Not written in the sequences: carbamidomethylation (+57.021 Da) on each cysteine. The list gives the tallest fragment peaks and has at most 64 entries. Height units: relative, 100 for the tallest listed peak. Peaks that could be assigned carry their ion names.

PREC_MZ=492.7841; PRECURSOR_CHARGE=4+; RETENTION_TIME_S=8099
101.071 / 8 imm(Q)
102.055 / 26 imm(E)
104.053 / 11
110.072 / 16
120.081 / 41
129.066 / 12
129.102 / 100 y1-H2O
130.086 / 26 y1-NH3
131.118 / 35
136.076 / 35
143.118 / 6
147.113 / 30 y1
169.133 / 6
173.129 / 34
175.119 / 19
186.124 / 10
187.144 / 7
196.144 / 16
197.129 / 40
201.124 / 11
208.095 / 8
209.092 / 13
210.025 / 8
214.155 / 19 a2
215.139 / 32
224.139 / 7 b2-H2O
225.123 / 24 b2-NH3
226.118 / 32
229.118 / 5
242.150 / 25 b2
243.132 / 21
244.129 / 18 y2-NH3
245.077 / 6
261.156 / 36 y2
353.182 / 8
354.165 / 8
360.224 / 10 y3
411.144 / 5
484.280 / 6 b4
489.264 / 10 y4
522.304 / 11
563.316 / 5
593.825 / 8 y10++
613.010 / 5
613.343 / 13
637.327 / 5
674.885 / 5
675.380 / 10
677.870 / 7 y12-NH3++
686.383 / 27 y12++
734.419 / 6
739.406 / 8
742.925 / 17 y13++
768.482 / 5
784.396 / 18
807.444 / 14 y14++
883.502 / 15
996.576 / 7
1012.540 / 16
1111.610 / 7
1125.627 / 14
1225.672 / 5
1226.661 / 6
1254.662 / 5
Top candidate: LQIEIGKLRAELDEVNK
Confidence in the match: secure, 99%
PTMs: none | Formula: C86H150N24O28 | Monoisotopic mass: 1967.1051 Da | Precursor mass error: +1.1 ppm | Bond coverage: 9 of 16 | Order taken from the database: L1-Q2, G6-K7, L8-D13

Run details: Species sampled: Homo sapiens. The study maps proteome changes in primary human peripheral blood mononuclear cells after inflammatory stimulation and after treatment of activated cells with the glucocorticoid dexamethasone. This dataset holds the nuclear protein fraction of stimulated, dexamethasone-treated cells from three donors, each split into four fractions and measured twice. Proteins were subjected to digestion with trypsin. The technique used to fragment the peptides was HCD.